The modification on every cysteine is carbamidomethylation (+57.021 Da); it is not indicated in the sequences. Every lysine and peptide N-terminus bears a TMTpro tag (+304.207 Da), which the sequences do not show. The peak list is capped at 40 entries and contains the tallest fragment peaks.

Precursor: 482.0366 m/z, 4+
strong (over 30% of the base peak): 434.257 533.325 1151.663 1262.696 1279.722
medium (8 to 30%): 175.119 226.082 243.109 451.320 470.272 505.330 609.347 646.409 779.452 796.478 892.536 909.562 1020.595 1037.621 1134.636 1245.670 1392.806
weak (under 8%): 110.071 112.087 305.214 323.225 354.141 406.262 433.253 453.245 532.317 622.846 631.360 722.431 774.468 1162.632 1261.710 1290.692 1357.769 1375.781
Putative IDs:
- EVLQNQLGIRPPTR - confident, 99%
Chemical formula: C78[13C]7H146N24[15N]2O24; Calculated mass: 1924.1179 Da; Bond coverage: 9 of 13; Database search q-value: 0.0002; Neutral mass: 1924.117 Da; Stretches of unproven order: G8-R10, P11-T13
Marked peaks: 533.325 = b(2), 434.257 = b(1), 1151.663 = y(10), 1262.696 = y(11)-NH3, 1279.722 = y(11), 796.478 = y(7), 779.452 = y(7)-NH3, 646.409 = b(3), 470.272 = y(4), 909.562 = y(8), 175.119 = y(1), 1037.621 = y(9), 505.330 = a(2), 892.536 = y(8)-NH3, 1134.636 = y(10)-NH3, 1020.595 = y(9)-NH3, 243.109 = internal QN, 1392.806 = y(12), 609.347 = y(5)-NH3, 406.262 = a(1), 305.214 = whole tag, 1261.710 = y(11)-H2O, 774.468 = b(4), 631.360 = y(11)-H2O 2+, 722.431 = y(6)-NH3, 453.245 = y(4)-NH3, 1375.781 = y(12)-NH3, 112.087 = imm. R-NH3

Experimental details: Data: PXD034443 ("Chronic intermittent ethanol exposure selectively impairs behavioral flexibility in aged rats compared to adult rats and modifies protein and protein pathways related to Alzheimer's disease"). The sample was prepared from Rattus norvegicus. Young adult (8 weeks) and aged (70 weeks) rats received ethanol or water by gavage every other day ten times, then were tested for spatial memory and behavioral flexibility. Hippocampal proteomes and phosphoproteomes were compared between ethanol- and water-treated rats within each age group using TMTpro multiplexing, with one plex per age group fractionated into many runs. Sample details: material: hippocampus; time: aged (70 weeks old at start); tmt mix: ethanol gavage and water gavage rats; fraction: 10. Peptides were generated by digestion with trypsin. Acquisition instrument: Q Exactive HF.